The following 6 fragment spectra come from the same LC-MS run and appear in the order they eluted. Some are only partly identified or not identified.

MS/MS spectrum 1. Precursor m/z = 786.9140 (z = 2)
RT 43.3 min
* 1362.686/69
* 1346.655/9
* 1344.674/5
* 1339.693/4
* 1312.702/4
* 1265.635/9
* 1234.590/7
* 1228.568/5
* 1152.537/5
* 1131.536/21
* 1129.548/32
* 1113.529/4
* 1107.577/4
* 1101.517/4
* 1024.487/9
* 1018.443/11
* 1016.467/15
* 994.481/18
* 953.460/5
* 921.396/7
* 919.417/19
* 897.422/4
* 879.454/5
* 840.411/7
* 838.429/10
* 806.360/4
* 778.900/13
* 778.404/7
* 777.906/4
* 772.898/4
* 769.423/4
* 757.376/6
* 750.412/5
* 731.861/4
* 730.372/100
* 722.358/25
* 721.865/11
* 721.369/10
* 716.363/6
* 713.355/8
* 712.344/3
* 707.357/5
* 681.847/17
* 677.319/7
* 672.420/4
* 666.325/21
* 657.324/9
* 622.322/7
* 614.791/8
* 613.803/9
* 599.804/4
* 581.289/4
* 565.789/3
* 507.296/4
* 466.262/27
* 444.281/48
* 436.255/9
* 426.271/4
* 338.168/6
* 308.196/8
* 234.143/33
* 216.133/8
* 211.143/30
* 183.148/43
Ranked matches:
#1 IPPLQADKEDPISK + a sodium ion in place of a proton (+21.982 Da) (site open) (0.90)
Observed mass: 1571.813 Da
Explained peaks:
183.148,a2
211.143,b2
216.133,y2-H2O
234.143,y2
308.196,b3
426.271,y4-H2O
436.255,PPLQ internal
444.281,y4
581.289,y5
613.803,b11++
622.322,PPLQAD internal
681.847,y12++
721.369,y13-H2O++
721.865,y13-NH3++
730.372,y13++
777.906,precursor-H2O++
778.404,precursor-NH3++
838.429,y7
953.460,y8
1024.487,y9
1129.548,b10
1152.537,y10
1265.635,y11
1339.693,b12
1344.674,y12-H2O
1362.686,y12

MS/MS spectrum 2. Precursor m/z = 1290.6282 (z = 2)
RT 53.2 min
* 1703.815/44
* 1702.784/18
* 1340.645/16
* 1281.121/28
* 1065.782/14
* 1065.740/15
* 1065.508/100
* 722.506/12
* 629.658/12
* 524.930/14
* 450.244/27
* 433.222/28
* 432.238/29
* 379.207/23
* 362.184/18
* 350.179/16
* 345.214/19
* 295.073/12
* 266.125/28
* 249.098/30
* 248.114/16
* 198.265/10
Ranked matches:
#1 QHLAPPTMPTSPSSEQVGEATSPTK as its M+2 isotope (0.90)
Modifications: none | Observed mass: 2579.242 Da (M+2 peak)
Explained peaks:
248.114,b2-H2O
249.098,b2-NH3
266.125,b2
345.214,y3
362.184,b3-NH3
379.207,b3
432.238,y4
433.222,b4-NH3
450.244,b4
1065.508,b21-NH3++
1281.121,precursor-NH3++
1702.784,y17

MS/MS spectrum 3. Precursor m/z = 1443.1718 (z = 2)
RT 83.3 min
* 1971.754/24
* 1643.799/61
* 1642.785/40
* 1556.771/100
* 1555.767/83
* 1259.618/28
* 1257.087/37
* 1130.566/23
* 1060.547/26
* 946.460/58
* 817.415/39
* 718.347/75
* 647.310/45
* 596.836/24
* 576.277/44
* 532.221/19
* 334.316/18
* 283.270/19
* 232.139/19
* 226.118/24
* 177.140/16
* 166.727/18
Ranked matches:
#1 VSGEPQQ[Deamidated]SGDGSLSPQAEAIEVAAGESAGR (0.35)
#2 VSGEPQ[Deamidated]QSGDGSLSPQAEAIEVAAGESAGR (0.35)
#3 VSGEPQQSGDGSLSPQ[Deamidated]AEAIEVAAGESAGR (0.10)
The site of the modification is ambiguous.
Observed mass: 2884.329 Da
Explained peaks for the first candidate:
226.118,b3-H2O
232.139,y2
576.277,y6
647.310,y7
718.347,y8
817.415,y9
946.460,y10
1130.566,y12
1257.087,y26++
1259.618,y13
1555.767,y16
1556.771,y16 isotope
1642.785,y17
1643.799,y17 isotope

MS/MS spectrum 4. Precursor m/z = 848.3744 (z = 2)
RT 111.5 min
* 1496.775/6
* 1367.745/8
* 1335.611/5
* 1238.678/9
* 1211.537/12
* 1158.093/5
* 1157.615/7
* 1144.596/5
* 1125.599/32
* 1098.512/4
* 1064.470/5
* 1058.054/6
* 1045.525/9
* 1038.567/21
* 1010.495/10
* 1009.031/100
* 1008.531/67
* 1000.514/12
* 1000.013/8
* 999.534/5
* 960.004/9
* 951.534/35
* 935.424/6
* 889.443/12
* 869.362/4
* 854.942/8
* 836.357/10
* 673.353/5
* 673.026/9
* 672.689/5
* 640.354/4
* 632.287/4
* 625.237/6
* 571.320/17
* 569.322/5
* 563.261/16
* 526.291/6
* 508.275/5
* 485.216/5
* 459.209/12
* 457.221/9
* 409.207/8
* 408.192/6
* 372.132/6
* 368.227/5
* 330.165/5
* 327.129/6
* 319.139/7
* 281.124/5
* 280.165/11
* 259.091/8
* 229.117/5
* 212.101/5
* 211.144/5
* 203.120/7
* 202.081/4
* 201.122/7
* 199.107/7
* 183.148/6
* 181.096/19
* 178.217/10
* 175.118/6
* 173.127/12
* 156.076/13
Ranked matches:
#1 C[Carbamidomethyl]GPGLFEVGSEPFYH (0.90)
Modifications: carbamidomethylation on C1 | Observed mass: 1694.734 Da
Explained peaks:
156.076,y1
319.139,y2
372.132,b4
457.221,a5
459.209,y8-H2O++
485.216,b5
563.261,y4
632.287,b6
836.357,y7
935.424,y8
1064.470,y9
1211.537,y10

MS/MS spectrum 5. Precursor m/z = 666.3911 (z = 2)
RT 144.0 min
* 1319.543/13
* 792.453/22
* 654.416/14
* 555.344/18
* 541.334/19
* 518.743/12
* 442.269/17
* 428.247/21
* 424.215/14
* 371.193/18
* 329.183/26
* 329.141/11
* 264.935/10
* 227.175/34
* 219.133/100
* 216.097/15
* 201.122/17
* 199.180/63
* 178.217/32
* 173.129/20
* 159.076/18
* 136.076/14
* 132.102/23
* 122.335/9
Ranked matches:
#1 LISQIVSSITASL (0.99)
Modifications: none | Observed mass: 1330.768 Da
Explained peaks:
132.102,y1
159.076,AS internal
199.180,a2
201.122,y2-H2O
216.097,SQ internal
219.133,y2
227.175,b2
329.183,ISQ internal
428.247,SQIV internal
442.269,b4
555.344,b5
654.416,b6

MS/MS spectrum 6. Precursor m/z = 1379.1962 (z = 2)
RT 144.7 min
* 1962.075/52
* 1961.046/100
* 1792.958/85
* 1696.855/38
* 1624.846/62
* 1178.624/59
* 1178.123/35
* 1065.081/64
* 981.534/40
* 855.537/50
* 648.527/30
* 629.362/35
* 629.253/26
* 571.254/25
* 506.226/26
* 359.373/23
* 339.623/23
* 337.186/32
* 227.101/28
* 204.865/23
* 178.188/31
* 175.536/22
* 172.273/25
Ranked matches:
#1 AAMEPEPAPAPAPEEWLDILGNGLLR (0.90)
Modifications: none | Observed mass: 2756.378 Da
Explained peaks:
227.101,EP internal
337.186,PAPA internal
629.253,b6
629.362,y6
855.537,y8
1065.081,y20++
1178.123,y22++
1178.624,y22++ isotope
1624.846,y14
1792.958,y16
1961.046,y18

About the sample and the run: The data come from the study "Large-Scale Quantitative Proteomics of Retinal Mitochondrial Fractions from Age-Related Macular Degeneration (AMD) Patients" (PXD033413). Organism(s): Homo sapiens. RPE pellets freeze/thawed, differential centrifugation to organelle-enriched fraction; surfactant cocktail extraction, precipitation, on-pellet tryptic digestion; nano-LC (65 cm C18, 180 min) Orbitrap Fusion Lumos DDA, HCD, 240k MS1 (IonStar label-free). The sample: material: retinal pigment epithelium, organelle-enriched fraction; clinical group: early AMD (Minnesota Grading System stage 2). Digested with trypsin. Acquisition instrument: Orbitrap Fusion Lumos.